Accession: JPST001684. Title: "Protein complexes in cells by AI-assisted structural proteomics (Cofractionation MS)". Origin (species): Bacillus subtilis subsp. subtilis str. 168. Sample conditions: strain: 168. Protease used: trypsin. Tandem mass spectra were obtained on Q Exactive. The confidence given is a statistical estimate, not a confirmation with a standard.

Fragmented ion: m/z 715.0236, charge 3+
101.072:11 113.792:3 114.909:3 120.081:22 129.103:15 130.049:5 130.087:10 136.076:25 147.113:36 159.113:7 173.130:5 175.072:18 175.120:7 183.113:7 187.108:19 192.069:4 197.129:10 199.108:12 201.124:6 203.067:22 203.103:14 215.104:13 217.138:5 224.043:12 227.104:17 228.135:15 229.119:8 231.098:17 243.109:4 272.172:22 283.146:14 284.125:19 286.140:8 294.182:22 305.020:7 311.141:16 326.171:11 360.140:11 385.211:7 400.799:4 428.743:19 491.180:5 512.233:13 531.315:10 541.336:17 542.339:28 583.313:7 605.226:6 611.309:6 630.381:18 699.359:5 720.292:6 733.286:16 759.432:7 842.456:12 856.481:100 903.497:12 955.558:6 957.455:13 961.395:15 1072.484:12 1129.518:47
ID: unknown
Neutral mass: 2142.049 Da